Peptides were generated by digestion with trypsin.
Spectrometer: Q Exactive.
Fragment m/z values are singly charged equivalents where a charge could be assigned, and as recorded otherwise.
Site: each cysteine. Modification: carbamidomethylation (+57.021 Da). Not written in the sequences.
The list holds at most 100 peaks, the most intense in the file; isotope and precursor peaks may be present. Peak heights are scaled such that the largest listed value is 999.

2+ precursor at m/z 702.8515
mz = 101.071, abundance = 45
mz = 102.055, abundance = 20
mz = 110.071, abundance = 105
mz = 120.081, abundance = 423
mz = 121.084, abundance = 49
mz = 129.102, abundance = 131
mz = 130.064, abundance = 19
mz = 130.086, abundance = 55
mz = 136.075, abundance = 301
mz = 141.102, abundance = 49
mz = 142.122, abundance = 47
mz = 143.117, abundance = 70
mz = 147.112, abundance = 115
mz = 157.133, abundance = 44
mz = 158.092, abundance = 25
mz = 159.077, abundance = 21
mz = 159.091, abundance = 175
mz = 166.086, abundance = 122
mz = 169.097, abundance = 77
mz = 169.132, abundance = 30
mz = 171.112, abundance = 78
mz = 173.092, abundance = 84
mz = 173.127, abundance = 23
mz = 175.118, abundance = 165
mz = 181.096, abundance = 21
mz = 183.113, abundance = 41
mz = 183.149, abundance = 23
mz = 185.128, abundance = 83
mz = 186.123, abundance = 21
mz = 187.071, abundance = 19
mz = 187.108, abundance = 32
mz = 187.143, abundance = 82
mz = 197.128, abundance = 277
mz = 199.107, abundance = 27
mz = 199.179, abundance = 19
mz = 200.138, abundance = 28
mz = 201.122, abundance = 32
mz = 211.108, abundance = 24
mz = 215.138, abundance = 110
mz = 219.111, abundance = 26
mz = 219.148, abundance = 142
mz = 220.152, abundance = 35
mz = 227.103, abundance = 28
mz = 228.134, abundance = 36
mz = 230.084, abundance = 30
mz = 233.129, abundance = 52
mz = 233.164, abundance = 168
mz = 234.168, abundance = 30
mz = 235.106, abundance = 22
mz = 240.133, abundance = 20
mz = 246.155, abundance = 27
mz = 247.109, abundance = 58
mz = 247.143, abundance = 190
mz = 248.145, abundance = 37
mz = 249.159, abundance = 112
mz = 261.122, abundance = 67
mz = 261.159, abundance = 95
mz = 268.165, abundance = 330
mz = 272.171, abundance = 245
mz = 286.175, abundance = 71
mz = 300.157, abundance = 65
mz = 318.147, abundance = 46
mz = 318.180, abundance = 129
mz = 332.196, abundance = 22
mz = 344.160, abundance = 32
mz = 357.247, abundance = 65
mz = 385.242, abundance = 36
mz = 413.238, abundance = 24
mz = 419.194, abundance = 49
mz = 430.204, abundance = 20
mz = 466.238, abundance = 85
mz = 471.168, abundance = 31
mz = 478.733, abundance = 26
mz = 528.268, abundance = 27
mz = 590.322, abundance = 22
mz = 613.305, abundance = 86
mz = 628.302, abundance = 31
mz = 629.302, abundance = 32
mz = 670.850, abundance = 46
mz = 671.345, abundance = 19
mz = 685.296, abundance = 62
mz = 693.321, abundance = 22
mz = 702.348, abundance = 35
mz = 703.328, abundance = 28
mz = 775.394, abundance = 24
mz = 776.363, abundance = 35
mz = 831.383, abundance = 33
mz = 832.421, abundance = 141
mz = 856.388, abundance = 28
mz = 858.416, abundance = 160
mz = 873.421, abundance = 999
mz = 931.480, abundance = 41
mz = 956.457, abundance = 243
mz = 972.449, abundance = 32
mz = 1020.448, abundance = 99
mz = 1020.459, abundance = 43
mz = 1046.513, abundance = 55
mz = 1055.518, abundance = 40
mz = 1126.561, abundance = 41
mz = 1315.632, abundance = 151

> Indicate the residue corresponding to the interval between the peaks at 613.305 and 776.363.
The residue mass of tyrosine (Y) is 163.063, which matches the gap of 163.058.

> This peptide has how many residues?
The peptide has 12 residues.

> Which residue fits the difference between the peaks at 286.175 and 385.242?
A residue mass of 99.068, that of valine (V), matches the observed gap of 99.067.

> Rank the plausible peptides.
ITAVM[+15.9949]PYFGYAR
Assignment confidence: 0.99

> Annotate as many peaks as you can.
imm F 120.081, imm F isotope 121.084, imm Y 136.075, y1-NH3 158.092, y1 175.118, a2 187.143, b2-H2O 197.128, b2 215.138, y2 246.155, b3-H2O 268.165, b3 286.175, internal-AVM[+15.9949] 318.147, internal-VM[+15.9949]P 344.160, a4 357.247, b4 385.242, internal-TAVM[+15.9949] 419.194, y4 466.238, y5 613.305, precursor-CH4SO++ 670.850, y6 776.363, y7-NH3 856.388, y7 873.421, y8-CH4SO 956.457, y8 1020.459, y9-CH4SO 1055.518, y10-CH4SO 1126.561